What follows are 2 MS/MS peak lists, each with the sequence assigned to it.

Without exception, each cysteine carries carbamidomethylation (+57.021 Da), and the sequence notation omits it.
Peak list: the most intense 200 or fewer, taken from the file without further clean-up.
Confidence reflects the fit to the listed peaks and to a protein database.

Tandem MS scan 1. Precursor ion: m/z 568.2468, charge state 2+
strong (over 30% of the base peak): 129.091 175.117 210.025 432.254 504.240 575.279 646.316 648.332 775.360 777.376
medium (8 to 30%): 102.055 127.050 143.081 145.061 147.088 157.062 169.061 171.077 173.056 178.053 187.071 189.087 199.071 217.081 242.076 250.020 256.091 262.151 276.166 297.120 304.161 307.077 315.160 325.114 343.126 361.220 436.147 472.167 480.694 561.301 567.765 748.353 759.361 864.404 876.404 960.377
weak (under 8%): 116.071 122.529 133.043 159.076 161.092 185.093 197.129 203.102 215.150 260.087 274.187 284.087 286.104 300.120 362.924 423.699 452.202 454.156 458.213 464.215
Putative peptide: GDSTEAAAEER (99%)
Modified residues: none; Explained intensity: 36%; Bond coverage: 8 of 10; Neutral mass: 1134.479 Da
Peak identities:
102.055,E immonium
145.061,a2
173.056,b2
175.117,y1
242.076,b3-18
260.087,b3
304.161,y2
343.126,b4-18
472.167,b5-18
504.240,y4
575.279,y5
646.316,y6
775.360,y7
876.404,y8

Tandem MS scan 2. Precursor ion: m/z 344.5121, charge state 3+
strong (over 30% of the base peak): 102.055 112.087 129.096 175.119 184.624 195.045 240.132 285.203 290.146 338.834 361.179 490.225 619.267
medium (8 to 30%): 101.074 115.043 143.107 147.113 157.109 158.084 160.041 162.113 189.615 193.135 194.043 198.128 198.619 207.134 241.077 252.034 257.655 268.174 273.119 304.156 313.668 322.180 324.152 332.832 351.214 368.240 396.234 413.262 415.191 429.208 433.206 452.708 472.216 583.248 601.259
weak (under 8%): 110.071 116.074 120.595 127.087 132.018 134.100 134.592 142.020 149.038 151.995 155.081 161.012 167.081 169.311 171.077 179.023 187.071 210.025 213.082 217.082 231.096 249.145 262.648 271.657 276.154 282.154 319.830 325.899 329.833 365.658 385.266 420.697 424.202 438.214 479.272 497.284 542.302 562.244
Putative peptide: RKQEEADR (99%)
Modified residues: none; Explained intensity: 54%; Bond coverage: 7 of 7; Neutral mass: 1030.514 Da
Peak identities:
102.055,E immonium
112.087,R-17 immonium
134.100,b2-18^2+
134.592,b2-17^2+
143.107,b2^2+
157.109,y1-18
175.119,y1
187.071,internal AD
198.128,b3-18^2+
198.619,b3-17^2+
207.134,b3^2+
262.648,b4-18^2+
268.174,b2-17
271.657,b4^2+
273.119,y2-17
285.203,b2
290.146,y2
338.834,parent-17^3+
361.179,y3
385.266,a3
396.234,b3-17
413.262,b3
420.697,b7-17^2+
429.208,b7^2+
438.214,y7^2+
472.216,y4-18
490.225,y4
542.302,b4
601.259,y5-18
619.267,y5

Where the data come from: Protease for the digest: trypsin. Note that the instrument was Q Exactive.